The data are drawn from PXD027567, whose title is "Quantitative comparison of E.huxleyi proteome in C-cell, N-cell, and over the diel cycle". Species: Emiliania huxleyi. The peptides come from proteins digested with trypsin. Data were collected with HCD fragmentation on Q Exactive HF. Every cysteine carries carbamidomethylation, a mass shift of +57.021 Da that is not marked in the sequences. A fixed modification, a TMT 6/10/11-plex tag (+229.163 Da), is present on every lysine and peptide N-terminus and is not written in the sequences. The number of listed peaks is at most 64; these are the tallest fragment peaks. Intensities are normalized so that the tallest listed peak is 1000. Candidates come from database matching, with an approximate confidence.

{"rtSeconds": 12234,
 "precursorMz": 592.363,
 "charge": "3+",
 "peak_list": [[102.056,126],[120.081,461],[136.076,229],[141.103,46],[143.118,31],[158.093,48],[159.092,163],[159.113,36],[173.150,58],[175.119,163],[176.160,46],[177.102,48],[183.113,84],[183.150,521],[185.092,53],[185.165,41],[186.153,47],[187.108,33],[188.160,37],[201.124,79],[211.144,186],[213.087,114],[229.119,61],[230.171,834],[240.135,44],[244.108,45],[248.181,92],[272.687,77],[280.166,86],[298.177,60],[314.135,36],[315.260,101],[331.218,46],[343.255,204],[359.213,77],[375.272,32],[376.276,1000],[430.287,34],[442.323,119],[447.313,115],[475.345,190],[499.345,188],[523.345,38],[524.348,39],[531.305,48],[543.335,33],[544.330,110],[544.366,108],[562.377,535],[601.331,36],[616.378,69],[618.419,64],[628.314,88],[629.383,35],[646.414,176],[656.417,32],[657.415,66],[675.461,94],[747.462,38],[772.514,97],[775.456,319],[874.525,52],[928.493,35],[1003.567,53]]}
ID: IVGFEVEPLSVK [high, 99%]
Calculated monoisotopic mass: 1774.0646 Da
Matched intensity: 72%
Cleavages seen: 11 of 11
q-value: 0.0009
Fragment ions:
y1 376.276
y2 475.345
y3 562.377
y4 675.461
y5 772.514
b1 343.255
b2 442.323
b3 499.345
b4 646.414
b5 775.456
b6 874.525
b7 1003.567
y3-H2O 544.366
y3-H2O++ 272.687
a1 315.260
a4 618.419
a5 747.462
internal SV-CO 159.113
internal LS-H2O 183.113
internal PL-CO 183.150
internal SV 187.108
internal LS 201.124
internal PL 211.144
internal EV 229.119
internal PLS-H2O 280.166
internal PLS 298.177
immonium E 102.056
immonium F 120.081
whole tag 230.171